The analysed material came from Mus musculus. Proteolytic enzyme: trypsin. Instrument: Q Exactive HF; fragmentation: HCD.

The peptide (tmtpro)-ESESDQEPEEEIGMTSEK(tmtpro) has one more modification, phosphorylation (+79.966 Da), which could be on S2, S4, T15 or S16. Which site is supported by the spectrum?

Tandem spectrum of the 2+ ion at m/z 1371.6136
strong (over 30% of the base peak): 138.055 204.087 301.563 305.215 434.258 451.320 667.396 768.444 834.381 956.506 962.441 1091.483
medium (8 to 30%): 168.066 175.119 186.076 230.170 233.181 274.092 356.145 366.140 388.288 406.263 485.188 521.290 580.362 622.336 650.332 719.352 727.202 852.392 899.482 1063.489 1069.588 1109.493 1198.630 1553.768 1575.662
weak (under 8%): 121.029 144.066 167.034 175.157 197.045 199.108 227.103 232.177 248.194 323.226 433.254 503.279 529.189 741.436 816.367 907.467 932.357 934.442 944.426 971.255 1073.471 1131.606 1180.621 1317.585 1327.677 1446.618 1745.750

What is seen for b2 at 521.290 and b3 at 650.332 fits S4 and does not fit S2. y4 at 768.444, y6 at 956.506 and y11 at 1553.768 can be matched with the modification on S4, but not with it on T15. S4 fits y3 at 667.396, y4 at 768.444 and y6 at 956.506; the alternative, S16, fails to. The site turns out to be S4: (tmtpro)-ESES(ph)DQEPEEEIGMTSEK(tmtpro).

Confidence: 0.99
Fragment assignments: 451.320 = y1, 834.381 = b5-H3PO4, 434.258 = b1, 1091.483 = b7-H3PO4, 956.506 = y6, 768.444 = y4, 667.396 = y3, 962.441 = b6-H3PO4, 305.215 = cleaved tag, 650.332 = b3, 1553.768 = y11, 521.290 = b2, 719.352 = b4-H3PO4, 406.263 = a1, 899.482 = y5, 1069.588 = y7, 580.362 = y2, 485.188 = int. EPEE, 1575.662 = b11-H3PO4, 622.336 = a3, 356.145 = int. EPE, 1198.630 = y8, 227.103 = int. EP, 199.108 = int. EP-CO, 503.279 = b2-H2O, 1317.585 = b9-H3PO4, 1446.618 = b10-H3PO4, 1327.677 = y9, 1180.621 = y8-H2O, 932.357 = b5